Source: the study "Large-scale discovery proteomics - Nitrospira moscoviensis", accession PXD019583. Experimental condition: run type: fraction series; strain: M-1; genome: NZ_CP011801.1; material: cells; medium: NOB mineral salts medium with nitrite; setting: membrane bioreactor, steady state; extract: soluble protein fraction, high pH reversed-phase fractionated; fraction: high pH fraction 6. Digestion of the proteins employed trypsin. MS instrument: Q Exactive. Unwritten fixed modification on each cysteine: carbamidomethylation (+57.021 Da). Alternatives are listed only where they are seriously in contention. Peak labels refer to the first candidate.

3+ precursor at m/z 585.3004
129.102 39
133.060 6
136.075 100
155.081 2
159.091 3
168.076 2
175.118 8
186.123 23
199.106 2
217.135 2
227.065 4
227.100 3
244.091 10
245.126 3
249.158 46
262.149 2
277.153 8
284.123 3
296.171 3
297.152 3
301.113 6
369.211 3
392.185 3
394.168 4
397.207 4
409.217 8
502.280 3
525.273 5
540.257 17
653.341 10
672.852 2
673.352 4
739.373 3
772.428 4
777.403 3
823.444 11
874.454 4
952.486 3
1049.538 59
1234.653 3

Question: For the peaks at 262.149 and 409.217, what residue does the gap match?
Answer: Observed 147.068, residue mass 147.068, matched to phenylalanine (F).

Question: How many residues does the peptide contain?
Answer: Residue count: 15.

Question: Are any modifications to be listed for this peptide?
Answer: No, there is none to report.

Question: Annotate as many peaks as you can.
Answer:
175.12: y1 +R
262.15: y2 +S
409.22: y3 +F
540.26: y4 +M
653.34: y5 +I
823.44: y7 +GL
952.49: y8 +E
1049.54: y9 +P
525.27: y9++
1234.65: y11 +GK
739.37: y13++ +DQ
277.15: b2 +YL
245.13: y2-NH3
672.85: y12-H2O++
249.16: a2
186.12: internal GK
199.11: internal PE-CO
227.10: internal PE
244.09: internal DQ
284.12: internal PEG
301.11: internal DQG
397.21: internal PEGL
136.08: Y immonium

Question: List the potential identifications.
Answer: YLDQGKPEGLIMFSR
Confidence: 99%
Other possibilities: none

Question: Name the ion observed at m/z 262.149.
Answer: At m/z 262.149 the ion is y2, which denotes the last 2 residues (SR), charge 1+.

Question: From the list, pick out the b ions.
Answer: b2.

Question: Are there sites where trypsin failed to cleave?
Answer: Zero.